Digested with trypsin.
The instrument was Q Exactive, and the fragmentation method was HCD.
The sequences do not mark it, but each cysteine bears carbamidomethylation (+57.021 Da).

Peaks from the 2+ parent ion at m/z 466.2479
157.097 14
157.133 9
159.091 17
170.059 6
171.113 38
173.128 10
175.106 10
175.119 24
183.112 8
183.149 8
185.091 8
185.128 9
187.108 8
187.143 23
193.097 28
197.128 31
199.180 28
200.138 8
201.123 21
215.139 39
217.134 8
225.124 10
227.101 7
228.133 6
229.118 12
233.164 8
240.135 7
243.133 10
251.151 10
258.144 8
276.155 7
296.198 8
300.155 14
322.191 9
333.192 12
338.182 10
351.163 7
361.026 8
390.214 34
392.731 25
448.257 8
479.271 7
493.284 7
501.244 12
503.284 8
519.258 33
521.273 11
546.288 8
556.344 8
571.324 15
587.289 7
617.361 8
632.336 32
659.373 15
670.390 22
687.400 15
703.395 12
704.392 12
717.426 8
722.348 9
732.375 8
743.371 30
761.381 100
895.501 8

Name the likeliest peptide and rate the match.
#1 GIEIEGWK (confidence 99%)

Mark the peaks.
333.192	y(2)
390.214	y(3)
519.258	y(4)
632.336	y(5)
761.381	y(6)
171.113	b(2)
300.155	b(3)
501.244	y(4)-H2O
743.371	y(6)-H2O
159.091	imm. W

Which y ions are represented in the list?
y2, y3, y4, y5 and y6.